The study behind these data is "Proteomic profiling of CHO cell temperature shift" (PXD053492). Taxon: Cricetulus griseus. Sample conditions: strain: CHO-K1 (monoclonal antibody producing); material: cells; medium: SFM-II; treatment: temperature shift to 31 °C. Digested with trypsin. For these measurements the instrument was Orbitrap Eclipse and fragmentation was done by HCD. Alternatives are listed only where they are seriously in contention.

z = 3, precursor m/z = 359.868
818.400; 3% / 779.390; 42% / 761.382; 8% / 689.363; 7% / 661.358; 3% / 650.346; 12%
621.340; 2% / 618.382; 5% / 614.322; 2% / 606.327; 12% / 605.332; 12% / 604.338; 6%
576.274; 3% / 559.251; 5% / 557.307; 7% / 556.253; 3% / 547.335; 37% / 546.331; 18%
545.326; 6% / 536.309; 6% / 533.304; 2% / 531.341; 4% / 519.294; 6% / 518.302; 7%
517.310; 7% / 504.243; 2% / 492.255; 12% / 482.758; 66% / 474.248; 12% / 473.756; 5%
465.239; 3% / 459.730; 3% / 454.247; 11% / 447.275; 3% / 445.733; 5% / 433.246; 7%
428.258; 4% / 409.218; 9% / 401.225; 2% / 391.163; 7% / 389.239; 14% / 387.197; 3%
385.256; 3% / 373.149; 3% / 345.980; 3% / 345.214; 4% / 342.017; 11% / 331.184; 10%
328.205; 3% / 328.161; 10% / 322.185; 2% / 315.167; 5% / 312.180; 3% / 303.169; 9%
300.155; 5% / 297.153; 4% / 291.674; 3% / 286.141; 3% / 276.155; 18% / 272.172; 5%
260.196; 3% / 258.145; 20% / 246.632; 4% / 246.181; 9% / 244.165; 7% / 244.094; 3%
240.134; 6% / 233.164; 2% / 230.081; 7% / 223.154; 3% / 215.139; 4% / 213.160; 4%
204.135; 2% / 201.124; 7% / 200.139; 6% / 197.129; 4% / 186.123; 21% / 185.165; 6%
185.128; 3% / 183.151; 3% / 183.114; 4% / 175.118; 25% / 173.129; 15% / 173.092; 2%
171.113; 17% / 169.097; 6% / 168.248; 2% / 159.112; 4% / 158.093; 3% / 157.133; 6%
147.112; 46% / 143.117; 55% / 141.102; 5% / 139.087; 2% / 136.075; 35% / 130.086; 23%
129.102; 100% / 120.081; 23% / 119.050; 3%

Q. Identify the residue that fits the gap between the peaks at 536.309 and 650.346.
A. A residue mass of 114.043, that of asparagine (N), matches the observed gap of 114.037.

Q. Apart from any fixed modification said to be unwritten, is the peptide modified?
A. No, none to report.

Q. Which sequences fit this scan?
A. {"IGKENFIEK": "99%"}

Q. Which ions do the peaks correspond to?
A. 120.081 imm F, 129.102 y1-H2O, 130.086 y1-NH3, 141.102 b3-H2O^2+, 143.117 a2, 147.112 y1, 171.113 b2, 186.123 internal GK, 244.094 internal EN, 258.145 y2-H2O, 276.155 y2, 297.153 internal GKE-H2O, 303.169 y7^3+, 315.167 internal GKE, 373.149 internal ENF-H2O, 389.239 y3, 391.163 internal ENF, 445.733 y7-NH3^2+, 454.247 y7^2+, 473.756 y8-H2O^2+, 474.248 y8-NH3^2+, 482.758 y8^2+, 504.243 internal ENFI, 518.302 y4-H2O, 536.309 y4, 650.346 y5, 689.363 b6, 761.382 y6-H2O, 779.390 y6